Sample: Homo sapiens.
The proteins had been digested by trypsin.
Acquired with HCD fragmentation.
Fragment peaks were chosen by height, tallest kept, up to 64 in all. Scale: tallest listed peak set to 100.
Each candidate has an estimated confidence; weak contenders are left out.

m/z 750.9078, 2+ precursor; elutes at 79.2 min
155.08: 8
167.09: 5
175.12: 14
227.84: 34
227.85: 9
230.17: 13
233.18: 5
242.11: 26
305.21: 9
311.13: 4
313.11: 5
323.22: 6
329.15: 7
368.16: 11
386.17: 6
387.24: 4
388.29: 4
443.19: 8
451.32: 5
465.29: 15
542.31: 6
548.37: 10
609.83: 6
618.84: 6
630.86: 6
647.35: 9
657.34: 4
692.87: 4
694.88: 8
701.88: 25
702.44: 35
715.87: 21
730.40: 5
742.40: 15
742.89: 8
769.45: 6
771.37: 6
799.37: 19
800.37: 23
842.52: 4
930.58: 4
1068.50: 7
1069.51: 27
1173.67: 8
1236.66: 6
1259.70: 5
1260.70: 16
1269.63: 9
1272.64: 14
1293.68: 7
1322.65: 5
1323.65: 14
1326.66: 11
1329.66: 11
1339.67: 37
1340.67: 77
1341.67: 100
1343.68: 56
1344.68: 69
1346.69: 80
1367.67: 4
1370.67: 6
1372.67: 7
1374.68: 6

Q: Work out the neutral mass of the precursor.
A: By the relation M = (m/z − 1.00728) × 2, M is 1499.801 Da.

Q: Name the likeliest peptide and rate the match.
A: [Acetyl]-AQSGGEARPGPK[TMTpro]
ID confidence: high, 99%

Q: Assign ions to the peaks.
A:
| m/z | ion |
|---|---|
| 702.44 | y4 |
| 242.11 | b2 |
| 799.37 | b8 |
| 465.29 | y6++ |
| 368.16 | b4-H2O |
| 548.37 | y2 |
| 305.21 | whole tag |
| 443.19 | b5 |
| 329.15 | b3 |
| 771.37 | a8 |
| 386.17 | b4 |
| 451.32 | y1 |
| 1259.70 | y10 |
| 311.13 | b3-H2O |

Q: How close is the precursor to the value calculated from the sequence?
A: The expected m/z is 750.9081, making the error -0.4 ppm.

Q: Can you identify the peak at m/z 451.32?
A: At m/z 451.32: y1, corresponding to the last residue (K), charge 1+.

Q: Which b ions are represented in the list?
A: b2, b3, b4, b5 and b8.